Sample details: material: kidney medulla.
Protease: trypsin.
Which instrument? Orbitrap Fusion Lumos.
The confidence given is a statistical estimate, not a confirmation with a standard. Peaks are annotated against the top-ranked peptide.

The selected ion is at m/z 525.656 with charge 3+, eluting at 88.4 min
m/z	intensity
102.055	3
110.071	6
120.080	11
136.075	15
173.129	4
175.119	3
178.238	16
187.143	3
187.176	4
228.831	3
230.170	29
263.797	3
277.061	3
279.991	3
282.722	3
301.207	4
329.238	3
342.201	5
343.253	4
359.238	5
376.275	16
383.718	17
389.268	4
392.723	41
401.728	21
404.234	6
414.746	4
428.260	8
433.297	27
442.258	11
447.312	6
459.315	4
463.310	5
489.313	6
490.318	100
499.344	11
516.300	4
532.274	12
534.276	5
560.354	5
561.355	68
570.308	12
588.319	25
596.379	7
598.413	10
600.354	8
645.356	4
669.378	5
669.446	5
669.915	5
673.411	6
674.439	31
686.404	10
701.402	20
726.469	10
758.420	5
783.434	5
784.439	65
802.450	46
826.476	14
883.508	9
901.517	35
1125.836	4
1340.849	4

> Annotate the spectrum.
m/z 230.170: tag ion
m/z 376.275: y1
m/z 404.234: b2
m/z 433.297: y2
m/z 490.318: y3
m/z 561.355: y4
m/z 570.308: b4-H2O
m/z 588.319: b4
m/z 673.411: a5
m/z 674.439: y5
m/z 701.402: b5
m/z 784.439: b6-H2O
m/z 802.450: b6
m/z 883.508: b7-H2O
m/z 901.517: b7

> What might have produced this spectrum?
(+229.16)-SSPSLTVLAGGK(+229.16)
Assignment confidence: confident

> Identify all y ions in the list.
y1, y2, y3, y4 and y5.

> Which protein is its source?
Multifunctional fusion protein (ALDH4A1, A0ABI7YPM2), residues 409 to 420.

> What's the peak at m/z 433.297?
What appears at m/z 433.297 is y2, namely the last 2 residues (GK), charge 1+.

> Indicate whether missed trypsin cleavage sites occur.
It has none.